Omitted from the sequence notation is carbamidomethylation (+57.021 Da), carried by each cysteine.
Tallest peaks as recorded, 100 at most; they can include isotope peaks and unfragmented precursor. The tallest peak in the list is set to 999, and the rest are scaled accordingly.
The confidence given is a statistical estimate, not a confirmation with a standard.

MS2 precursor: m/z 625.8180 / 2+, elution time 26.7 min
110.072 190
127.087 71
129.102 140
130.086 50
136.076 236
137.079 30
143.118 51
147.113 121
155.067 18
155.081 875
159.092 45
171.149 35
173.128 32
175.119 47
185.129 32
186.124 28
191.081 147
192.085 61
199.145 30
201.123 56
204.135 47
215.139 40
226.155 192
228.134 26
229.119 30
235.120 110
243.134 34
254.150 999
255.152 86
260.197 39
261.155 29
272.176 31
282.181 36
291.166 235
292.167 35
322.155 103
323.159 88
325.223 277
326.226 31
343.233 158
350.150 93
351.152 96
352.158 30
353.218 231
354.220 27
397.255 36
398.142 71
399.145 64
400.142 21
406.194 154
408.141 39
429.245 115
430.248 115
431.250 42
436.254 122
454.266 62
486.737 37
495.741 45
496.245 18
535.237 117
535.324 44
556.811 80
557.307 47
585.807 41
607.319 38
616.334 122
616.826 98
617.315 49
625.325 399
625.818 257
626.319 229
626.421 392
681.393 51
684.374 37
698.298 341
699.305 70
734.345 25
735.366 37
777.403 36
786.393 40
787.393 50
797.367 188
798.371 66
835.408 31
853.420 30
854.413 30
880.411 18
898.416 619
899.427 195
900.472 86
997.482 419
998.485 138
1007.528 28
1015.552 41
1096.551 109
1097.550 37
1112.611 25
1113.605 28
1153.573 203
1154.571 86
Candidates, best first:
1. PGVVTVYEDSGK (prob. 99%)
Modified residues: none
Molecular formula: C55H87N13O20
Monoisotopic mass: 1249.6190 Da
Precursor error: +1.9 ppm
Bond coverage: 11 of 11
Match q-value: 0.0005
From protein: ATP synthase F(1) complex subunit delta, mitochondrial (PSYICH_LOCUS3320, A0A9P0CQA7)
Protein positions: 72-83
Organism: Psylliodes chrysocephalus
Observed mass: 1249.621 Da
Residues whose order the peaks leave open: none
Assignments:
- 147.113: y1
- 204.135: y2
- 291.166: y3
- 406.194: y4
- 535.237: y5
- 698.298: y6
- 797.367: y7
- 898.416: y8
- 997.482: y9
- 1096.551: y10
- 1153.573: y11
- 155.081: b2
- 254.150: b3
- 353.218: b4
- 454.266: b5
- 129.102: y1-H2O
- 130.086: y1-NH3
- 186.124: y2-H2O
- 880.411: y8-H2O
- 436.254: b5-H2O
- 535.324: b6-H2O
- 127.087: a2
- 226.155: a3
- 325.223: a4
- 625.818: parent^2+
- 171.149: internal VV-CO
- 173.128: internal VT-CO
- 199.145: internal VV
- 201.123: internal VT
- 408.141: internal YED
- 136.076: immonium Y
- 137.079: immonium Y isotope
- 255.152: b3 isotope
- 292.167: y3 isotope
- 326.226: a4 isotope
- 354.220: b4 isotope
- 626.319: parent^2+ isotope
- 699.305: y6 isotope
- 798.371: y7 isotope
- 899.427: y8 isotope
- 998.485: y9 isotope
- 1097.550: y10 isotope
- 1154.571: y11 isotope

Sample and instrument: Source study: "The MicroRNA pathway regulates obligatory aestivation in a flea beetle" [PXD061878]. Organism(s): Psylliodes chrysocephalus. Sample details: material: whole body, adult females (pool of 4). Proteins were digested with trypsin. These are HCD spectra acquired on Q Exactive.